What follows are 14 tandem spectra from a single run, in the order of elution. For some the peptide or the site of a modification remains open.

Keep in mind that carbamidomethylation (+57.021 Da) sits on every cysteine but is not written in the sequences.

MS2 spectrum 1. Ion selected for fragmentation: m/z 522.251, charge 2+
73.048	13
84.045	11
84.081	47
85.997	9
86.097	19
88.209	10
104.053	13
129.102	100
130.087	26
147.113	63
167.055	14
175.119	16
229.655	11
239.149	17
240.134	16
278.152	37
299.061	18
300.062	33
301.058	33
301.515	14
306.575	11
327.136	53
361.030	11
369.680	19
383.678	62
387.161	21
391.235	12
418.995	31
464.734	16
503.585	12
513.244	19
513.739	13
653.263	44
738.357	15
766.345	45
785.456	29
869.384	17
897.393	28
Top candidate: DRDHELMK, 99%
PTMs: none; Monoisotopic mass: 1042.4866 Da; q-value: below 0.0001
Marked peaks:
m/z 84.045: E-H2O immonium
m/z 84.081: K-NH3 immonium
m/z 86.097: L/I immonium
m/z 104.053: M immonium
m/z 129.102: y1-H2O
m/z 130.087: y1-NH3
m/z 147.113: y1
m/z 278.152: y2
m/z 327.136: b5^2+
m/z 383.678: b6^2+
m/z 387.161: b3
m/z 391.235: y3
m/z 464.734: y7^2+
m/z 513.244: precursor-H2O^2+
m/z 513.739: precursor-NH3^2+
m/z 653.263: b5
m/z 766.345: b6
m/z 897.393: b7

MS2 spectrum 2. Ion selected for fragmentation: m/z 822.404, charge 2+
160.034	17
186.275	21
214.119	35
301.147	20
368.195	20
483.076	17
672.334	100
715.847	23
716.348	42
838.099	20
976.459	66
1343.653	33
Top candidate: VNSPGGGVYESAEIHK, 60%
Marked peaks:
m/z 214.119: b2
m/z 301.147: b3
m/z 672.334: y13^2+
m/z 715.847: y14^2+
m/z 976.459: y8
m/z 1343.653: y13

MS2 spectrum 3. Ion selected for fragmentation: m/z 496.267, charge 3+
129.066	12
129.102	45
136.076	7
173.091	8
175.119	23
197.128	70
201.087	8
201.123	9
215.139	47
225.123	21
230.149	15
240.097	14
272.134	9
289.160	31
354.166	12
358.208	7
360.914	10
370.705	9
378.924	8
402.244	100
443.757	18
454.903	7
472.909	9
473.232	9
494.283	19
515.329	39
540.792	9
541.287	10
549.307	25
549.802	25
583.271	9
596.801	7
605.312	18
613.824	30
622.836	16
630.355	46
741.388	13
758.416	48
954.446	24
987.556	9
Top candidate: ELEQTKQDILNR, 99%
PTMs: none; Monoisotopic mass: 1485.7787 Da; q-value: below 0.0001
Marked peaks:
m/z 175.119: y1
m/z 215.139: a2
m/z 225.123: b2-H2O
m/z 230.149: internal-TK
m/z 272.134: y2-NH3
m/z 289.160: y2
m/z 354.166: b3-H2O
m/z 358.208: internal-QTK
m/z 370.705: y6-H2O^2+
m/z 402.244: y3
m/z 443.757: y7^2+
m/z 473.232: internal-TKQD
m/z 494.283: y8^2+
m/z 515.329: y4
m/z 549.307: y9-H2O^2+
m/z 549.802: y9-NH3^2+
m/z 583.271: b5-H2O
m/z 613.824: y10-H2O^2+
m/z 622.836: y10^2+
m/z 630.355: y5
m/z 741.388: y6-NH3
m/z 758.416: y6
m/z 954.446: b8-H2O
m/z 987.556: y8

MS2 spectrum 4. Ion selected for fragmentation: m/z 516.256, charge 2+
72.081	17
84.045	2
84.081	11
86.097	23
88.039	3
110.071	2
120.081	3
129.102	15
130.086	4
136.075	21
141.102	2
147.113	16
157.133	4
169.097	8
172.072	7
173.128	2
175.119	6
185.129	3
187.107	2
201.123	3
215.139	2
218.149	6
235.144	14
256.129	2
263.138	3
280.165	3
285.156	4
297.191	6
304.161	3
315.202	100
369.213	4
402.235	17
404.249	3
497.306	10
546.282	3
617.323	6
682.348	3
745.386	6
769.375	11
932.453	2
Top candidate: VYSYDGSLK, 99%
PTMs: none; Monoisotopic mass: 1030.4971 Da; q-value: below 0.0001
Marked peaks:
m/z 72.081: V immonium
m/z 84.081: K-NH3 immonium
m/z 86.097: L/I immonium
m/z 88.039: D immonium
m/z 129.102: y1-H2O
m/z 130.086: y1-NH3
m/z 136.075: Y immonium
m/z 147.113: y1
m/z 235.144: a2
m/z 263.138: b2
m/z 404.249: y4
m/z 682.348: y6
m/z 769.375: y7
m/z 932.453: y8

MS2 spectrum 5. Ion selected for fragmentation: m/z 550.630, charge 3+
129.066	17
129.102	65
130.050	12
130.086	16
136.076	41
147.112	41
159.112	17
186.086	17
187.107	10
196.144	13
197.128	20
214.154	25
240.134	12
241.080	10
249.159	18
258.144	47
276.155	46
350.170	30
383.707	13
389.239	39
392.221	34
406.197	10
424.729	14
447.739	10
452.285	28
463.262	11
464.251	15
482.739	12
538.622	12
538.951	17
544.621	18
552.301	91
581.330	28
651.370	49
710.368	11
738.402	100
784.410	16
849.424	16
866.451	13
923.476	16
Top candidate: QIKVEEGQSVYIEK, 99%
PTMs: none; Monoisotopic mass: 1648.8672 Da; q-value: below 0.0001
Marked peaks:
m/z 129.102: y1-H2O
m/z 130.086: y1-NH3
m/z 136.076: Y immonium
m/z 147.112: y1
m/z 159.112: internal-SV-CO
m/z 186.086: internal-GQ
m/z 187.107: internal-SV
m/z 214.154: a2
m/z 258.144: y2-H2O
m/z 276.155: y2
m/z 350.170: internal-SVY
m/z 383.707: b7-H2O^2+
m/z 389.239: y3
m/z 406.197: internal-YIE
m/z 424.729: y7-H2O^2+
m/z 447.739: b8-H2O^2+
m/z 452.285: b4-NH3
m/z 544.621: precursor-H2O^3+
m/z 552.301: y4
m/z 581.330: b5-NH3
m/z 651.370: y5
m/z 710.368: b6-NH3
m/z 738.402: y6
m/z 784.410: b7
m/z 866.451: y7
m/z 923.476: y8

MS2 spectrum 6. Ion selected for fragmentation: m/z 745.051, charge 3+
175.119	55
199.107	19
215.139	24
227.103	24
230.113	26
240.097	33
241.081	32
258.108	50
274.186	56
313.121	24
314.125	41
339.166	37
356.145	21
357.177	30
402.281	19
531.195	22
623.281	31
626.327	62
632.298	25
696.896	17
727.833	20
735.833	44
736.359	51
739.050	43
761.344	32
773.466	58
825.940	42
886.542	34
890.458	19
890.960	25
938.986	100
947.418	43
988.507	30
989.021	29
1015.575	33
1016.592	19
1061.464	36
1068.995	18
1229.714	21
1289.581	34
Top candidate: QEVPEEEYTIELGKADVKR, 99%
PTMs: none; Monoisotopic mass: 2232.1274 Da; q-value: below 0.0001
Marked peaks:
m/z 175.119: y1
m/z 199.107: internal-PE-CO
m/z 215.139: internal-TI
m/z 227.103: internal-PE
m/z 230.113: a2
m/z 240.097: b2-H2O
m/z 241.081: b2-NH3
m/z 258.108: b2
m/z 339.166: b3-H2O
m/z 356.145: internal-PEE
m/z 357.177: b3
m/z 402.281: y3
m/z 626.327: y16^3+
m/z 696.896: y12^2+
m/z 739.050: precursor-H2O^3+
m/z 773.466: y7
m/z 825.940: y14^2+
m/z 886.542: y8
m/z 890.458: y15^2+
m/z 890.960: y15^2+ isotope
m/z 938.986: y16^2+
m/z 988.507: y17^2+
m/z 1015.575: y9
m/z 1229.714: y11
Probably co-isolated: QADLNWENEDVR [z=2] - y2 274.186, y5 632.298, y6 761.344, y7 947.418, y8 1061.464, y10 1289.581

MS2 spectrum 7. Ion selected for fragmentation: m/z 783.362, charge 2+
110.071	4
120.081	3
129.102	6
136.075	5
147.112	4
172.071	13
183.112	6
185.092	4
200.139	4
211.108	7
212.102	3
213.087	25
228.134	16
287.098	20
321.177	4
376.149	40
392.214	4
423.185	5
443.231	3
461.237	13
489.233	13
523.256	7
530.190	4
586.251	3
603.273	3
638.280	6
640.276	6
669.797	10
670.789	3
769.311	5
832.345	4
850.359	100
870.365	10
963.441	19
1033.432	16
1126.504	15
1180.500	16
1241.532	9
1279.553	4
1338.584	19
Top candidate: INPDYLPDDMASSK, 99%
PTMs: none; Monoisotopic mass: 1564.7079 Da; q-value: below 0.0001
Marked peaks:
m/z 129.102: y1-H2O
m/z 136.075: Y immonium
m/z 147.112: y1
m/z 185.092: internal-PD-CO
m/z 200.139: a2
m/z 211.108: b2-NH3
m/z 212.102: internal-NP
m/z 213.087: internal-PD
m/z 228.134: b2
m/z 321.177: y3
m/z 376.149: internal-PDY
m/z 392.214: y4
m/z 423.185: b4-NH3
m/z 489.233: internal-PDYL
m/z 523.256: y5
m/z 530.190: internal-PDDMA
m/z 586.251: b5-NH3
m/z 603.273: b5
m/z 638.280: y6
m/z 669.797: y12^2+
m/z 832.345: y8-H2O
m/z 850.359: y8
m/z 963.441: y9
m/z 1126.504: y10
m/z 1241.532: y11
m/z 1338.584: y12
Probably co-isolated: NGDVFYTEGCEFK [z=2] - b2 172.071, b3 287.098, y5 640.276, y7 870.365, y8 1033.432, y9 1180.500

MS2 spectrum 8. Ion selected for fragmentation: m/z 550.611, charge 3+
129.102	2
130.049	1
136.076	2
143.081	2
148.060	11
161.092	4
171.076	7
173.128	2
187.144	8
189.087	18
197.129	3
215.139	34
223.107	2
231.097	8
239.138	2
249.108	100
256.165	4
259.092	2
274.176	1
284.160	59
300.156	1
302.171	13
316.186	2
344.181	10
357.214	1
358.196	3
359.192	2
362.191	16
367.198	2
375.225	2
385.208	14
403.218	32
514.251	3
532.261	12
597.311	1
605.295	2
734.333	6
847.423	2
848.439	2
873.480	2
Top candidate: SPKYEEIAQFHLST, 60%
Marked peaks:
m/z 136.076: Y immonium
m/z 189.087: y2-H2O
m/z 302.171: y3-H2O
m/z 605.295: b5
m/z 734.333: b6
m/z 847.423: b7

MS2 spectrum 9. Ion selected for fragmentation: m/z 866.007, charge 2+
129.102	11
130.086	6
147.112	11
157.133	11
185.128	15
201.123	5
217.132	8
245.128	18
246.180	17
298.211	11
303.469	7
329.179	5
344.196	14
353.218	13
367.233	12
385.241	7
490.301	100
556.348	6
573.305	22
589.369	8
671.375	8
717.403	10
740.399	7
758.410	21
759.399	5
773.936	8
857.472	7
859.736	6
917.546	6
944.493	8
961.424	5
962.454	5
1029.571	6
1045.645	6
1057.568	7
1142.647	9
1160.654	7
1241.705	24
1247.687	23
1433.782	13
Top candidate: ALISVSDKTNLVPFVK, 99%
PTMs: none; Monoisotopic mass: 1729.9978 Da; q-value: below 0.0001
Marked peaks:
m/z 129.102: y1-H2O
m/z 130.086: y1-NH3
m/z 147.112: y1
m/z 157.133: a2
m/z 185.128: b2
m/z 201.123: internal-IS
m/z 217.132: internal-PF-CO
m/z 245.128: internal-PF
m/z 246.180: y2
m/z 298.211: b3
m/z 329.179: internal-TNL
m/z 344.196: internal-VPF
m/z 367.233: b4-H2O
m/z 385.241: b4
m/z 490.301: y4
m/z 589.369: y5
m/z 717.403: y13^2+
m/z 773.936: y14^2+
m/z 917.546: y8
m/z 1029.571: b10
m/z 1045.645: y9
m/z 1142.647: b11
m/z 1160.654: y10
m/z 1241.705: b12
m/z 1247.687: y11
m/z 1433.782: y13

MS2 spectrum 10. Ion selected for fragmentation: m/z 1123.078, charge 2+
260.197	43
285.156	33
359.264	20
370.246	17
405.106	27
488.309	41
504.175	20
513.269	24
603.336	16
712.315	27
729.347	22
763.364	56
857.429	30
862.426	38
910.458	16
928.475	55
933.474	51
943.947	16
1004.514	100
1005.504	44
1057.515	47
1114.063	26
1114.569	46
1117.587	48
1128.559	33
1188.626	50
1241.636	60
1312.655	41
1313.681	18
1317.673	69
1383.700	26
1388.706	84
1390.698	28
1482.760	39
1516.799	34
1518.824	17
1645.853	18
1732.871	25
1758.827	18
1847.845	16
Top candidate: LGNLDSEKAEAIAAVCDEVLK, 99%
PTMs: only the fixed ones; Monoisotopic mass: 2244.1308 Da; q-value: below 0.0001
Marked peaks:
m/z 260.197: y2
m/z 285.156: b3
m/z 359.264: y3
m/z 405.106: internal-CDE
m/z 488.309: y4
m/z 504.175: internal-VCDE
m/z 513.269: b5
m/z 603.336: y5
m/z 712.315: b7-NH3
m/z 729.347: b7
m/z 763.364: y6
m/z 857.429: b8
m/z 862.426: y7
m/z 910.458: b9-H2O
m/z 928.475: b9
m/z 933.474: y8
m/z 943.947: b18^2+
m/z 1004.514: y9
m/z 1057.515: b10
m/z 1114.063: precursor-H2O^2+
m/z 1114.569: precursor-NH3^2+
m/z 1117.587: y10
m/z 1128.559: b11
m/z 1188.626: y11
m/z 1241.636: b12
m/z 1312.655: b13
m/z 1317.673: y12
m/z 1383.700: b14
m/z 1388.706: y13
m/z 1482.760: b15
m/z 1516.799: y14
m/z 1645.853: y15
m/z 1732.871: y16

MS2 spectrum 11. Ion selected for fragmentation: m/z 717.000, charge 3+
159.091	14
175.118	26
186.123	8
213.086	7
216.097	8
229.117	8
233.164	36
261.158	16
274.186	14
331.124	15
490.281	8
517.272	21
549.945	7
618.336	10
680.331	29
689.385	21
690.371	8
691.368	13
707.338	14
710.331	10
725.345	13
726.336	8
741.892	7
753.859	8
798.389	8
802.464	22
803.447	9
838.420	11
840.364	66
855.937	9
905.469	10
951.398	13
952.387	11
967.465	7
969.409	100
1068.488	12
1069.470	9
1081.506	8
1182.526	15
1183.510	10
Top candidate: FIAETYLENVECYNEVR, 99%
PTMs: only the fixed ones; Monoisotopic mass: 2147.9834 Da; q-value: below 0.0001
Marked peaks:
m/z 175.118: y1
m/z 229.117: internal-VE
m/z 233.164: a2
m/z 261.158: b2
m/z 274.186: y2
m/z 517.272: y4
m/z 680.331: y5
m/z 707.338: b6-H2O
m/z 725.345: b6
m/z 838.420: b7
m/z 840.364: y6
m/z 951.398: y7-H2O
m/z 952.387: y7-NH3
m/z 967.465: b8
m/z 969.409: y7
m/z 1068.488: y8
m/z 1081.506: b9
m/z 1182.526: y9

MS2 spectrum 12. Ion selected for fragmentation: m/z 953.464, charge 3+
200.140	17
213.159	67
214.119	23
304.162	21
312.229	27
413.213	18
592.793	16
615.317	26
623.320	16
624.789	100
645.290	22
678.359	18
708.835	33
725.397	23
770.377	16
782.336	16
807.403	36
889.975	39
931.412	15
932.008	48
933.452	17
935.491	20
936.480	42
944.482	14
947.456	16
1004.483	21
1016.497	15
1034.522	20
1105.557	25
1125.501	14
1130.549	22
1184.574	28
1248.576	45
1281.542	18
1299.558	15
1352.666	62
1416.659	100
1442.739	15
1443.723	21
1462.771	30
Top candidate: DKIDAGM[Oxidation]IGVNVNVPAPM[Oxidation]AYFSFAGNK, 90%
PTMs: oxidation on M7 and oxidation on M18; Monoisotopic mass: 2857.3779 Da; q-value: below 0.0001
Marked peaks:
m/z 592.793: y11-CH4SO^2+
m/z 615.317: b12^2+
m/z 623.320: y6
m/z 624.789: y11^2+
m/z 708.835: y13^2+
m/z 770.377: y7
m/z 933.452: y8
m/z 947.456: precursor-H2O^3+
m/z 1004.483: y9
m/z 1016.497: b10
m/z 1130.549: b11
m/z 1184.574: y11-CH4SO
m/z 1248.576: y11
m/z 1352.666: y13-CH4SO
m/z 1416.659: y13
m/z 1442.739: b14

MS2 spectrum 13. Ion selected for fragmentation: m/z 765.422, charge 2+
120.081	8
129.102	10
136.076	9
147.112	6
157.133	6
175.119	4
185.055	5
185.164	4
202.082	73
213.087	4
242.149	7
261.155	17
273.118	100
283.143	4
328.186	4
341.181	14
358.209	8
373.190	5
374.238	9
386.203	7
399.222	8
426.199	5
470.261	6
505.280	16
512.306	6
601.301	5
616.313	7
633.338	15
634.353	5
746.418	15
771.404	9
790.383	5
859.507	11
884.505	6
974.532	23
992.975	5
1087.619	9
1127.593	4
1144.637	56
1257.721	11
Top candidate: SNAIGLDIIQMINK, 99%
PTMs: none; Monoisotopic mass: 1528.8283 Da; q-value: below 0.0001
Marked peaks:
m/z 129.102: y1-H2O
m/z 147.112: y1
m/z 185.055: b2-NH3
m/z 202.082: b2
m/z 242.149: internal-IQ
m/z 261.155: y2
m/z 273.118: b3
m/z 358.209: a4
m/z 373.190: internal-IQM
m/z 374.238: y3
m/z 386.203: b4
m/z 399.222: internal-IGLD
m/z 426.199: b5-NH3
m/z 470.261: internal-DIIQ
m/z 505.280: y4
m/z 616.313: y5-NH3
m/z 633.338: y5
m/z 746.418: y6
m/z 859.507: y7
m/z 974.532: y8
m/z 1087.619: y9
m/z 1144.637: y10
m/z 1257.721: y11

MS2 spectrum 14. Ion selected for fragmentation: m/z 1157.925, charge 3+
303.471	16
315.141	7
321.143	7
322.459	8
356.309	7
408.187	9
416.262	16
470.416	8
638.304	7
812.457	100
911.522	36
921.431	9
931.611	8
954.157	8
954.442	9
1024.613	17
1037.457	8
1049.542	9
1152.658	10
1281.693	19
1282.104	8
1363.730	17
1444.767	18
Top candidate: SQSSNDTFPTAMHVAGVLAIYEQLVPALDQLR, 60%
Marked peaks:
m/z 416.262: y3
m/z 812.457: y7
m/z 911.522: y8
m/z 1024.613: y9
m/z 1152.658: y10
m/z 1281.693: y11
m/z 1444.767: y12

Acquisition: The sample derives from Bacillus atrophaeus ATCC 9372. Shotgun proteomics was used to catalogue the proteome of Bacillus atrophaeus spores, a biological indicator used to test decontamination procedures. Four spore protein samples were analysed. Sample conditions: strain: ATCC 9372; material: spores; extract: SDS-PAGE single band, trypsin digest. The protease here was trypsin. Source instrument: Q Exactive HF.